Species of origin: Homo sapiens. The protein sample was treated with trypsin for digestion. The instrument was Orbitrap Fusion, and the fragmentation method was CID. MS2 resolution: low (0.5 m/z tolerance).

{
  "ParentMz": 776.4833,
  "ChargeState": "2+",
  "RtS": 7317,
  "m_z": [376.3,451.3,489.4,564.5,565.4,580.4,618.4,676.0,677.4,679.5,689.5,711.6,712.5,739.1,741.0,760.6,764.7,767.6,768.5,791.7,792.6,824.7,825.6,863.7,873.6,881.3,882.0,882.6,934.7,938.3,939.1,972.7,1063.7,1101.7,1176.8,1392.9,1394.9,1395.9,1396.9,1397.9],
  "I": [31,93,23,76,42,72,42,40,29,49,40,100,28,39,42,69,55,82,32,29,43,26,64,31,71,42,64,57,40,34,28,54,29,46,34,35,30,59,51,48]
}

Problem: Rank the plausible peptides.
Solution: [TMTpro]-ALEAALVEK[TMTpro] (prob. 99%)

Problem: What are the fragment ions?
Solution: 451.3 y(1), 580.4 y(2), 679.5 y(3), 792.6 y(4), 863.7 y(5), 934.7 y(6), 1063.7 y(7), 1176.8 y(8), 376.3 b(1), 489.4 b(2), 618.4 b(3), 689.5 b(4), 760.6 b(5), 873.6 b(6), 972.7 b(7), 1101.7 b(8), 767.6 prec-H2O^2+

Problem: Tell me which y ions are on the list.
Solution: y1, y2, y3, y4, y5, y6, y7 and y8.

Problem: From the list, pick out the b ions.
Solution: b1, b2, b3, b4, b5, b6, b7 and b8.

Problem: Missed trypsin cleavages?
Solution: None.